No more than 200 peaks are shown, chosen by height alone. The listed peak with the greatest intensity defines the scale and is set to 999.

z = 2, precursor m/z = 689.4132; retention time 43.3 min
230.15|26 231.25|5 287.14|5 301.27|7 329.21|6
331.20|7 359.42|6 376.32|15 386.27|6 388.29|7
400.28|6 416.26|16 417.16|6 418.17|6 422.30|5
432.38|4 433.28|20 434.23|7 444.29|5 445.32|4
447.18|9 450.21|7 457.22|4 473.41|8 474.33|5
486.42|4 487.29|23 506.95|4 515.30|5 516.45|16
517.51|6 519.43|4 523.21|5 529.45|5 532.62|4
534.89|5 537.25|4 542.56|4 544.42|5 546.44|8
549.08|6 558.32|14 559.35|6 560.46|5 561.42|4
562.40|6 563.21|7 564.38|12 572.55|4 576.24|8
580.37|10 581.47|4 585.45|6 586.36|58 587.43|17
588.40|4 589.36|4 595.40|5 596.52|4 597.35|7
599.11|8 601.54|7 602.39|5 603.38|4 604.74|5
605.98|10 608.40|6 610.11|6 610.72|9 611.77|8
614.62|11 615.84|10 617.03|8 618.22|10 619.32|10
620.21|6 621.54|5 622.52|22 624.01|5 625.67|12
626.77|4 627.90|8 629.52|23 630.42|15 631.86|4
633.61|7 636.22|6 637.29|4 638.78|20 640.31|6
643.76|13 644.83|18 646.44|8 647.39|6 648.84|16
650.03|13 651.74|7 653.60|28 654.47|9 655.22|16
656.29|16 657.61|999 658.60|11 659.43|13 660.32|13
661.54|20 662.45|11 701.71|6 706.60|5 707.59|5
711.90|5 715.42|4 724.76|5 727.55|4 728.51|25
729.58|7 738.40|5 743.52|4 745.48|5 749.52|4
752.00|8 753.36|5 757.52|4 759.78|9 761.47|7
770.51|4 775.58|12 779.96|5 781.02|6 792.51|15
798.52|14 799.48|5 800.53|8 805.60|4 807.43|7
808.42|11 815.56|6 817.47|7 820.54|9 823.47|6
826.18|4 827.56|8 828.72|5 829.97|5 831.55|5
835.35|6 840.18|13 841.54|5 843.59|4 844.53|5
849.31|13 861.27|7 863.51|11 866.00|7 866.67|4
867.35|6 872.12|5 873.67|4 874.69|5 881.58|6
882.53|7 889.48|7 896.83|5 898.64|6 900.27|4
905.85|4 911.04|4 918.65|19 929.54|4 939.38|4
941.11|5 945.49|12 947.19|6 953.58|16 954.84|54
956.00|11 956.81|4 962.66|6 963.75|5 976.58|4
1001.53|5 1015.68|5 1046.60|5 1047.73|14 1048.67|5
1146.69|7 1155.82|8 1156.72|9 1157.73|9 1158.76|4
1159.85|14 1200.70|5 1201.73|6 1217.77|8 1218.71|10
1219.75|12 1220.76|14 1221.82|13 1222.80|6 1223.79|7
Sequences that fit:
* [TMT6plex]-GEAVVLM[Oxidation]GK[TMT6plex]	0.90
Modified residues: a TMT 6/10/11-plex tag on the N-terminus, oxidation on M7 and a TMT 6/10/11-plex tag on K9 | Elemental formula: C55[13C]8H110N12[15N]2O17S | Explained intensity: 5% | Backbone bonds with an ion: 3 of 8 | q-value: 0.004 | Measured neutral mass: 1376.812 Da
Labelled peaks:
mz,ion
433.28,y_2
434.23,y_2 M+1
487.29,b_3
586.36,b_4
587.43,b_4 M+1

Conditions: Taxonomy: Pelagomonas calceolata. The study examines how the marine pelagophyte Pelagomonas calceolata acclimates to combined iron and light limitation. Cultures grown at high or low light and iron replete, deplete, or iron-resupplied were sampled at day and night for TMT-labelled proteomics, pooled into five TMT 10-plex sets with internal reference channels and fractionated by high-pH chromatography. Sample conditions: strain: CCMP1756; material: cells; medium: Aquil synthetic seawater; mixed conditions: iron replete, deplete and resupply at high and low light, day and night, plus pooled reference; fraction: 9. Protease for the digest: trypsin. The fragmentation method was CID, and the measurements were made on LTQ Orbitrap Velos. The fragment scans are low resolution (about ±0.5 m/z).